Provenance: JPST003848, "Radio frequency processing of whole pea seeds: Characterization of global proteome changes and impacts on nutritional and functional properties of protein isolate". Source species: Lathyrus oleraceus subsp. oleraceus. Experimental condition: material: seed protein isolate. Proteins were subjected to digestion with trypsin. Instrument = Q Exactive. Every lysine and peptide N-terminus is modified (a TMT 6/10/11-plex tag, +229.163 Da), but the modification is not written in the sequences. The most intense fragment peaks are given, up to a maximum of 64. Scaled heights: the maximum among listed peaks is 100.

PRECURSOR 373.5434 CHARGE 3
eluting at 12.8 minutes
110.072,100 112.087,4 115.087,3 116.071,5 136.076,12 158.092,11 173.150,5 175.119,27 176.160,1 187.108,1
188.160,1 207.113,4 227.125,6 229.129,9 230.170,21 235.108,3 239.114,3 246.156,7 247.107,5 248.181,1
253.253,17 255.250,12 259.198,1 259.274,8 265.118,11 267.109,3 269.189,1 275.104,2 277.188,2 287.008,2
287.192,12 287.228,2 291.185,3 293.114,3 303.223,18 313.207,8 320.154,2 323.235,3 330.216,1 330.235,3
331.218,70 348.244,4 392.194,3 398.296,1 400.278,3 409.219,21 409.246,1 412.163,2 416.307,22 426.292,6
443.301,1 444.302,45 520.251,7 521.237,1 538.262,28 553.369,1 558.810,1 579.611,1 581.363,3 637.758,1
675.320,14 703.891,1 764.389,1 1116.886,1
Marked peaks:
y1 +R: 175.119
y2 +A: 246.156
y3 +Y: 409.219
y4 +E: 538.262
y5 +H: 675.320
b1 +T: 331.218
b2 +I: 444.302
b3 +H: 581.363
b3 2+: 291.185
y1-NH3: 158.092
y2-NH3: 229.129
y3-NH3: 392.194
y4-H2O: 520.251
y4-NH3: 521.237
b2-H2O: 426.292
a1: 303.223
a2: 416.307
a3: 553.369
int(YA-CO): 207.113
int(YA): 235.108
int(HE-CO): 239.114
int(EY-CO): 265.118
int(HE): 267.109
int(EY-H2O): 275.104
int(EY): 293.114
Imm-H: 110.072
Imm-R-NH3: 112.087
Imm-Y: 136.076
whole tag: 230.170
Candidate peptides:
* TIHEYAR: 99%
Mods: only the fixed ones; Formula: C47[13C]4H80N13[15N]O14; Calculated mass: 1117.6083 Da; Precursor mass error: +0.1 ppm; Backbone bonds with an ion: 6 of 6; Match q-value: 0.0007; Measured neutral mass: 1117.608 Da; Stretches of unproven order: none